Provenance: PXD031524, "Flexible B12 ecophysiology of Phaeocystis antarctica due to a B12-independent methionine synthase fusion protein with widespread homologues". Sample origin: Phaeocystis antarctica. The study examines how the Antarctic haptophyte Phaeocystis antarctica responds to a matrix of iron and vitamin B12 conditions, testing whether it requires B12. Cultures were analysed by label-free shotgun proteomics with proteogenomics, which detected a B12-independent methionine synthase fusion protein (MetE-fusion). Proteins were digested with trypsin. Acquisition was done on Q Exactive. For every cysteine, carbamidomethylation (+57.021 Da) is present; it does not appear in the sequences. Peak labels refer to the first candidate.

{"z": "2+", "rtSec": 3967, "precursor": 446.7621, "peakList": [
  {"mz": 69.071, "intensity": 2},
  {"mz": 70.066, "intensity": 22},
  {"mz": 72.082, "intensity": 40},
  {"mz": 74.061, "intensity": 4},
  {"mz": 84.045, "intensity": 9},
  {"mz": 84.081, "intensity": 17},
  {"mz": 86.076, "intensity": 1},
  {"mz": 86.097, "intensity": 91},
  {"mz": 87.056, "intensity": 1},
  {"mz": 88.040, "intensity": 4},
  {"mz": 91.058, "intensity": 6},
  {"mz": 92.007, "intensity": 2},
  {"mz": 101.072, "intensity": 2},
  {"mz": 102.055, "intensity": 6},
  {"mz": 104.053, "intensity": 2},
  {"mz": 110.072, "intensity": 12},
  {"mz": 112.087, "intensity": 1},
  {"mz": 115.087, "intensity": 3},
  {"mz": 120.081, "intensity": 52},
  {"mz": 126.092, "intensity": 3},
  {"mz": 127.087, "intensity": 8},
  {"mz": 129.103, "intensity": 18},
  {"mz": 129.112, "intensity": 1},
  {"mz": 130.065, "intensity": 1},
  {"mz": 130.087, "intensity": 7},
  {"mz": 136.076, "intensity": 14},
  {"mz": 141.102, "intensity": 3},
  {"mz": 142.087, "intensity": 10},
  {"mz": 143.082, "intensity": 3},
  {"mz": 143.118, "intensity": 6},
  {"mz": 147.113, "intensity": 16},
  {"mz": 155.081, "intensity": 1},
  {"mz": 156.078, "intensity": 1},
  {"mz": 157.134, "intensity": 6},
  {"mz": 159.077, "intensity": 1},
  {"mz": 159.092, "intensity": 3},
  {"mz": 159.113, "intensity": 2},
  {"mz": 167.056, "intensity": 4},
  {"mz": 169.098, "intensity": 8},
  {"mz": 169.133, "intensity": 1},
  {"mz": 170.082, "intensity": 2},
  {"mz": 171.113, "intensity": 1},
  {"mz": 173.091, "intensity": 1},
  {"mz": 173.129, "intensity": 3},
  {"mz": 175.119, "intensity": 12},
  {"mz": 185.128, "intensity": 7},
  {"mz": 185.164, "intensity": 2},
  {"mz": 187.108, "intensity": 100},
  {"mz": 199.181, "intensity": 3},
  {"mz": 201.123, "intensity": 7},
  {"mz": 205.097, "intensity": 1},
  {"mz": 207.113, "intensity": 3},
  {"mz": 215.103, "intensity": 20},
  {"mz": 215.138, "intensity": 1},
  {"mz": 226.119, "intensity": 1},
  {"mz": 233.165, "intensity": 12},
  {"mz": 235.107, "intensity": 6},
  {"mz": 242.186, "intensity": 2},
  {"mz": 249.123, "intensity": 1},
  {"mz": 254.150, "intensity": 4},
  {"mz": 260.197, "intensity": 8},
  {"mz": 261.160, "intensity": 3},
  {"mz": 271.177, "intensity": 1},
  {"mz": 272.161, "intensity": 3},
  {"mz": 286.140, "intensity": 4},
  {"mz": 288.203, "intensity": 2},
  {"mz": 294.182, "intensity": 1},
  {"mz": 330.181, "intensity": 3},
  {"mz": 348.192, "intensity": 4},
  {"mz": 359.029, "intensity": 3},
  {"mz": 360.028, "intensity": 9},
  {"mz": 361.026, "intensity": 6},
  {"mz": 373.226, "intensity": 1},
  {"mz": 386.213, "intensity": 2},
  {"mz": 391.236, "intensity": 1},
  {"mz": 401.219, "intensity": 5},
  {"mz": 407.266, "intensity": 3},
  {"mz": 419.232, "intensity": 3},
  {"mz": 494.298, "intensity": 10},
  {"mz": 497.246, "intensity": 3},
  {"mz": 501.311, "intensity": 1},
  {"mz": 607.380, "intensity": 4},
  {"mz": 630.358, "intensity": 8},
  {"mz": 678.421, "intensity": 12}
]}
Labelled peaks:
147.11  y1+ +K
260.20  y2+ +L
407.27  y3+ +F
494.30  y4+ +S
607.38  y5+ +I
678.42  y6+ +A
215.10  b2+ +DV
286.14  b3+ +A
129.10  y1-H2O+
130.09  y1-NH3+
242.19  y2-H2O+
88.04  a1+
187.11  a2+
143.12  internal VA-CO
157.13  internal AI-CO
171.11  internal VA
173.13  internal IS-CO
185.13  internal AI
201.12  internal IS
207.11  internal SF-CO
233.17  internal FL-CO
235.11  internal SF
254.15  internal AIS-H2O
261.16  internal FL
272.16  internal AIS
330.18  internal ISF-H2O
348.19  internal ISF
419.23  internal AISF
72.08  V immonium
84.08  K-NH3 immonium
86.10  L/I immonium
120.08  F immonium
Best hit: DVAISFLK
Estimated confidence: 99%
Other possibilities: none close
Mods: none
Elemental formula: C42H69N9O12
Monoisotopic mass: 891.5066 Da
Mass error: +3.4 ppm
Share of listed intensity explained: 70%
Bond coverage: 6 of 7
From protein: GS catalytic domain-containing protein (PANT1444_LOCUS1735, A0A7S0DYV9)
Location: 525-532
Protein's organism: Phaeocystis antarctica
Order not shown by the fragments: D1-V2